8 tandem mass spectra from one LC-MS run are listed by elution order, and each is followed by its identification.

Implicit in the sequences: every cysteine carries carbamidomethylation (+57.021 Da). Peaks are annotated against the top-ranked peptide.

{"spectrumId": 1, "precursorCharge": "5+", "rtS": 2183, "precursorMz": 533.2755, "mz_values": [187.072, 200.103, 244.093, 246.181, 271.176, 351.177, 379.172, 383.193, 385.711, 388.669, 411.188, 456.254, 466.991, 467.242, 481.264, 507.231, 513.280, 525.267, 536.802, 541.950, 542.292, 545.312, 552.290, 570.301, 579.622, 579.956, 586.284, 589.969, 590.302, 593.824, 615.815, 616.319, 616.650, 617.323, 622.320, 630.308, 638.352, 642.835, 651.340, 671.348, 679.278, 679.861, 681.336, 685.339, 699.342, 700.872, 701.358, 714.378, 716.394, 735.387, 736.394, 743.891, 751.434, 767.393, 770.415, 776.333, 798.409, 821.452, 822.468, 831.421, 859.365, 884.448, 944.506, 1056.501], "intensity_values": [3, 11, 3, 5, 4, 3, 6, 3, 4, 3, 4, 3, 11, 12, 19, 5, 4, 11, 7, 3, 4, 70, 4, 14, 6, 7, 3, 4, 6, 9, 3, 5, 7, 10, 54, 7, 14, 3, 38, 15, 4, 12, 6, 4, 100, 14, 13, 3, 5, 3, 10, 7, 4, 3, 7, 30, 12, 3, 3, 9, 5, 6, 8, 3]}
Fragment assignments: 545.312 y8 2+, 679.861 y11 2+ +GPD, 743.891 y12 2+ +Q, 541.950 y13 3+ +H, 884.448 y15 2+ +GS, 589.969 y15 3+, 622.320 y16 3+ +P, 456.254 b4, 513.280 b5 +G, 570.301 b6 +G, 699.342 b7 +E, 798.409 b8 +V, 681.336 b14 2+, 536.802 y8-NH3 2+, 593.824 y9-H2O 2+, 642.835 y10-NH3 2+, 671.348 y11-NH3 2+, 735.387 y12-NH3 2+, 552.290 b6-H2O, 770.415 a8, 187.072 internal GE, 244.093 internal GGE, 379.172 internal PGSH, 383.193 internal GEVP, 507.231 internal PGSHQ, 590.302 y15 3+ isotope
Proposed sequence: ERGLGGEVPGSHQGPDPYRQLREK (prob. 90%)

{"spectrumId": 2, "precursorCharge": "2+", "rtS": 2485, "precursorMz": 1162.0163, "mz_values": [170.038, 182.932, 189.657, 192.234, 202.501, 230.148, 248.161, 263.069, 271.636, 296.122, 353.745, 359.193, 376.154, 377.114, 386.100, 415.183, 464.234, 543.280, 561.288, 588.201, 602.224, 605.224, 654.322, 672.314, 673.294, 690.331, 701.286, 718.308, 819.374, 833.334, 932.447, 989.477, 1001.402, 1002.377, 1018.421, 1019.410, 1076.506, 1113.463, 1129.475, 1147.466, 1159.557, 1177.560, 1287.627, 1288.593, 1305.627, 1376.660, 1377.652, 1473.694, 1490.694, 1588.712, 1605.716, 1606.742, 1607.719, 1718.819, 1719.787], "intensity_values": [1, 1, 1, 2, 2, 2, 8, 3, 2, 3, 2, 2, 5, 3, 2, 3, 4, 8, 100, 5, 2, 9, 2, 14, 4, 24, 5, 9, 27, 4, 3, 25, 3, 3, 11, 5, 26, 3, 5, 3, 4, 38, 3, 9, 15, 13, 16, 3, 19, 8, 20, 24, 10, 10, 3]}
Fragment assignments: 248.161 y2 +TK, 464.234 y4 +SE, 561.288 y5 +P, 690.331 y6 +E, 819.374 y7 +E, 932.447 y8 +I, 989.477 y9 +G, 1076.506 y10 +S, 1177.560 y11 +T, 1305.627 y12 +Q, 1376.660 y13 +A, 1490.694 y14 +N, 1605.716 y15 +D, 1718.819 y16 +L, 376.154 b3 +VEM(ox), 605.224 b5 +DN, 718.308 b6 +L, 833.334 b7 +D, 1018.421 b9 +NA, 230.148 y2-H2O, 359.193 y3-H2O, 543.280 y5-H2O, 672.314 y6-H2O, 673.294 y6-NH3, 1159.557 y11-H2O, 1287.627 y12-H2O, 1288.593 y12-NH3, 1473.694 y14-NH3, 1588.712 y15-NH3, 588.201 b5-NH3, 701.286 b6-NH3, 1001.402 b9-NH3, 263.069 internal M(ox)D, 377.114 internal M(ox)DN, 415.183 internal PSET, 1377.652 y13 isotope
Proposed sequence: VEM(ox)DNLDNAQTSGIEEPSETK (prob. 99%)

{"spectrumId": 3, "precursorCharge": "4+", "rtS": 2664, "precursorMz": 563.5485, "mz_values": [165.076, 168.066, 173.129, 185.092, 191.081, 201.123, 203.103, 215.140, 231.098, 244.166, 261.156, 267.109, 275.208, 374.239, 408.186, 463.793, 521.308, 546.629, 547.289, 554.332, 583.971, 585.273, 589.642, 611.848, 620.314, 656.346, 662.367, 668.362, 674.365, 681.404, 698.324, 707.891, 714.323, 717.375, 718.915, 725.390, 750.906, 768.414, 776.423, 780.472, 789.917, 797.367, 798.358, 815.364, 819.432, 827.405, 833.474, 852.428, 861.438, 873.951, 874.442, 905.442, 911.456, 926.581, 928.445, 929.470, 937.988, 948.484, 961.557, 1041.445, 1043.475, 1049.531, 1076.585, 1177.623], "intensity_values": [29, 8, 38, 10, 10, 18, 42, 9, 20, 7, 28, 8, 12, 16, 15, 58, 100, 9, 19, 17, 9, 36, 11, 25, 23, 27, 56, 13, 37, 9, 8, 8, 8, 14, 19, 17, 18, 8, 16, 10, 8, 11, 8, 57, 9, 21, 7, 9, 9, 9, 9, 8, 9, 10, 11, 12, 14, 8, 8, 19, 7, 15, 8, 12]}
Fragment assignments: 275.208 y2 +KK, 554.332 y9 2+, 611.848 y10 2+ +D, 662.367 y11 2+ +T, 718.915 y12 2+ +L, 776.423 y13 2+ +D, 674.365 y17 3+, 717.375 y18 3+ +E, 231.098 b2 +TE, 815.364 b7, 408.186 b7 2+, 928.445 b8 +L, 203.103 a2
Proposed sequence: TEQRNADLTDETSRLFVKK (prob. 90%)

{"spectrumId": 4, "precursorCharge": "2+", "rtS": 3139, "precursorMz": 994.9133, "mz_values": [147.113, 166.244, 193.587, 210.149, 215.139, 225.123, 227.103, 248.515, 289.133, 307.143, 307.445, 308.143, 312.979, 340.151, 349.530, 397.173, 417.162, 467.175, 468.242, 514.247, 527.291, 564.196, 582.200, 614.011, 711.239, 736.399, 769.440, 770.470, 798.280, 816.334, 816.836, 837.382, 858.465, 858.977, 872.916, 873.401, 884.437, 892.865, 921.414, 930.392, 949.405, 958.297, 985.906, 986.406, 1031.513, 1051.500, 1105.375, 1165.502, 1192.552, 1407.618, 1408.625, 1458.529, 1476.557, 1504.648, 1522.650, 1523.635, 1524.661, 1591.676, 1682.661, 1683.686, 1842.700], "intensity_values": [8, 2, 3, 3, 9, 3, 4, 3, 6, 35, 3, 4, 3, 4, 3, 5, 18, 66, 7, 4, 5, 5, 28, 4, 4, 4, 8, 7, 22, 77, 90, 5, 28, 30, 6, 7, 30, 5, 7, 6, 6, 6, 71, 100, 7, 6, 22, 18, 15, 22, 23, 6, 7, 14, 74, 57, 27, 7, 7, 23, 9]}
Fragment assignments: 147.113 y1 +K, 307.143 y2 +C, 467.175 y3 +C, 582.200 y4 +D, 711.239 y5 +E, 798.280 y6 +S, 958.297 y7 +C, 1105.375 y8 +F, 816.334 y13 2+, 930.392 y15 2+ +LD, 514.247 b5, 884.437 b8 +VRD, 1031.513 b9 +F, 1407.618 b12 +CSE, 1522.650 b13 +D, 1682.661 b14 +C, 1842.700 b15 +C, 289.133 y2-H2O, 564.196 y4-H2O, 1458.529 y11-NH3, 225.123 b2-H2O, 340.151 b3-H2O, 397.173 b4-H2O, 1504.648 b13-H2O, 215.139 a2, 985.906 precursor-H2O 2+, 986.406 precursor-NH3 2+, 816.836 y13 2+ isotope, 1408.625 b12 isotope
Proposed sequence: ELDGVVRDFCSEDCCK (prob. 99%)

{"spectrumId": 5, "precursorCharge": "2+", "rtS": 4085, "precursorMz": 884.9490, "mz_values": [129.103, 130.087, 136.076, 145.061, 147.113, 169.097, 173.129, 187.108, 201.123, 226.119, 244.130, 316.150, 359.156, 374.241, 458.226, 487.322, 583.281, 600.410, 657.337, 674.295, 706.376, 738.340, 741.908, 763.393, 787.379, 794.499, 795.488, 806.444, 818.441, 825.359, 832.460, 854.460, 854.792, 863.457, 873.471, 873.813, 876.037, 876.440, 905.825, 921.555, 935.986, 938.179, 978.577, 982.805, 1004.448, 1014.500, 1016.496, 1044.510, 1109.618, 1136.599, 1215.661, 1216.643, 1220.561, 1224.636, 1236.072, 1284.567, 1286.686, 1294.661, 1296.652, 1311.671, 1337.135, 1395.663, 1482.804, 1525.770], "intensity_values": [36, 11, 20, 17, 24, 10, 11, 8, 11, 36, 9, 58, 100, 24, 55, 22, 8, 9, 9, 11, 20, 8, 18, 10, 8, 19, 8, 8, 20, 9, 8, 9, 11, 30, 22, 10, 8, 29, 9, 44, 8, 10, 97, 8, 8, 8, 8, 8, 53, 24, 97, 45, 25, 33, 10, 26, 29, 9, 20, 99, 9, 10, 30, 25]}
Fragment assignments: 147.113 y1 +K, 374.241 y3 +NI, 487.322 y4 +I, 600.410 y5 +I, 921.555 y8 +PSH, 978.577 y9 +G, 1109.618 y10 +M, 1224.636 y11 +D, 1311.671 y12 +S, 1525.770 y14 +DV, 763.393 y14 2+, 145.061 b1 +(carb)-T, 244.130 b2 +V, 359.156 b3 +D, 458.226 b4 +V, 1395.663 b13, 129.103 y1-H2O, 130.087 y1-NH3, 1294.661 y12-NH3, 226.119 b2-H2O, 876.440 precursor-NH3 2+, 169.097 internal VS-H2O, 187.108 internal VS
Proposed sequence: (carb)-TVDVSDMGPSHIINIK (prob. 99%)

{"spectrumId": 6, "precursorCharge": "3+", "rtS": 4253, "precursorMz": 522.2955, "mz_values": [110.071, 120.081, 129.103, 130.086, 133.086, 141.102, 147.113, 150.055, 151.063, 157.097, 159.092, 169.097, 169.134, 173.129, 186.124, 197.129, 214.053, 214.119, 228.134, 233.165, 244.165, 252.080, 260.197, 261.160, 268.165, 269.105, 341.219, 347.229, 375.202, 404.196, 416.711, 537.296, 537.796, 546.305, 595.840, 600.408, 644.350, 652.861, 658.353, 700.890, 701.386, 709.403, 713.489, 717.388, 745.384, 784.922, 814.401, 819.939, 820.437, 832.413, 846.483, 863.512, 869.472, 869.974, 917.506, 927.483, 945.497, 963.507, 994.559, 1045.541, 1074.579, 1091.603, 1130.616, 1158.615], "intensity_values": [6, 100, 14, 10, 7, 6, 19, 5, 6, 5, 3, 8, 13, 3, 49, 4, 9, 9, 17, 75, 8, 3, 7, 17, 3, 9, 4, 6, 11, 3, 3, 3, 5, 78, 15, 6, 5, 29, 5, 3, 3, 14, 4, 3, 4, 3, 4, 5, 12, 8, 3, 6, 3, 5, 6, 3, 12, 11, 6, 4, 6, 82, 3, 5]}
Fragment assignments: 147.113 y1 +K, 260.197 y2 +L, 347.229 y3 +S, 863.512 y7, 994.559 y8 +M, 1091.603 y9 +P, 546.305 y9 2+, 595.840 y10 2+ +V, 652.861 y11 2+ +N, 709.403 y12 2+ +L, 261.160 b2 +FL, 375.202 b3 +N, 129.103 y1-H2O, 130.086 y1-NH3, 846.483 y7-NH3, 1074.579 y9-NH3, 537.296 y9-H2O 2+, 537.796 y9-NH3 2+, 644.350 y11-NH3 2+, 832.413 b7-NH3, 233.165 a2, 169.134 internal VP-CO, 186.124 internal NV-CO, 197.129 internal VP, 214.119 internal NV, 228.134 internal LN, 745.384 internal PMFRNV, 120.081 immonium F
Proposed sequence: FLNVPMFRNVSLK (prob. 99%)

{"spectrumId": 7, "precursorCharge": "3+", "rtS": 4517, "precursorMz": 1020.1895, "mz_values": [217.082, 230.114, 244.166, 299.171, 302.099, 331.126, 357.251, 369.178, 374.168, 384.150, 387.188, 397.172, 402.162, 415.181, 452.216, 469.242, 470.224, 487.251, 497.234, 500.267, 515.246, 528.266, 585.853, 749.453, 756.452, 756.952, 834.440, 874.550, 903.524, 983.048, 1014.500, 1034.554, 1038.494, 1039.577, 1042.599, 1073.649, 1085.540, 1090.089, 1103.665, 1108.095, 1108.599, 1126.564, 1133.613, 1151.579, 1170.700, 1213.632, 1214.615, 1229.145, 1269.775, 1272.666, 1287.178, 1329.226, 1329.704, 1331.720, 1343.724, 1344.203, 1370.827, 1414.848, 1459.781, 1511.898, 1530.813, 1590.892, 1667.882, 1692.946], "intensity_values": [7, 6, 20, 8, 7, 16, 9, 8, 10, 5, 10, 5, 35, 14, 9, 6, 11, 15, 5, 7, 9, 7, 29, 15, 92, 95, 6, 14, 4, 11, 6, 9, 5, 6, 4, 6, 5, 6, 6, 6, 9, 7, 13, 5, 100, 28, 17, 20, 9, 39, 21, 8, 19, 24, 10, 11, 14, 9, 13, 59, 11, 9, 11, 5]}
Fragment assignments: 244.166 y2 +PK, 357.251 y3 +L, 1034.554 y9, 1133.613 y10 +V, 1331.720 y12 +PT, 1459.781 y14 +GA, 1530.813 y15 +A, 1667.882 y16 +H, 834.440 y16 2+, 1108.095 y21 2+, 1229.145 y24 2+ +GGQ, 1272.666 y25 2+ +S, 217.082 b2 +SE, 331.126 b3 +N, 402.162 b4 +A, 515.246 b5 +L, 384.150 b4-H2O, 497.234 b5-H2O, 374.168 a4, 487.251 a5, 299.171 internal NAL, 1108.599 y21 2+ isotope
Proposed sequence: SENALSGGQSSLFIHAGAPTVSSENFILPK (prob. 90%)

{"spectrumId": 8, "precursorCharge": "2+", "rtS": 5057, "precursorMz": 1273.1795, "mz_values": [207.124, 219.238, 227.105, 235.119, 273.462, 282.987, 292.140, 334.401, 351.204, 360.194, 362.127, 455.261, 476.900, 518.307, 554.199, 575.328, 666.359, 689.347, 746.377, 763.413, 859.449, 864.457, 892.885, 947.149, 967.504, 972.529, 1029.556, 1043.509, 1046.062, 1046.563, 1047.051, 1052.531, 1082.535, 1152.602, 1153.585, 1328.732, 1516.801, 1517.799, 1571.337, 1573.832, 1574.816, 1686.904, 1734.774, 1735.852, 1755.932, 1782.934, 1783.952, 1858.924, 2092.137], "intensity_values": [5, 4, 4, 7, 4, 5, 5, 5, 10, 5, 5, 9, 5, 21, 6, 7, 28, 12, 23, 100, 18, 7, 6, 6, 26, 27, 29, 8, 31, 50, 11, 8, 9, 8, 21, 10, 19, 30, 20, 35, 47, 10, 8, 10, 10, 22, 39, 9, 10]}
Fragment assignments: 455.261 y5, 666.359 y8 +PGG, 763.413 y9 +P, 967.504 y11 +GF, 1152.602 y13 +AN, 1516.801 y17, 1573.832 y18 +G, 1686.904 y19 +L, 689.347 b6, 746.377 b7 +G, 859.449 b8 +L, 972.529 b9 +L, 1029.556 b10 +G, 1782.934 b18, 1046.062 b22 2+, 207.124 internal PH-CO, 235.119 internal PH, 292.140 internal PHG, 518.307 internal PHGLL, 575.328 internal PHGLLG, 1046.563 b22 2+ isotope, 1517.799 y17 isotope, 1783.952 b18 isotope
Proposed sequence: (pyro)-QMLVPHGLLGPGPIANGFPPGGPGGPK (prob. 90%)

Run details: The sample under study is from Homo sapiens. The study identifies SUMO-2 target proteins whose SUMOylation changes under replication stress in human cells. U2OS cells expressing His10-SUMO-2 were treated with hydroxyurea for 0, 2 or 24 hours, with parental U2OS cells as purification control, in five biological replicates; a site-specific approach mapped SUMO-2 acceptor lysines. Sample conditions: strain: U2OS; treatment: hydroxyurea; time: 24 h; extract: His10-SUMO-2 conjugate purification (denaturing). The protease here was trypsin. Fragmented using HCD.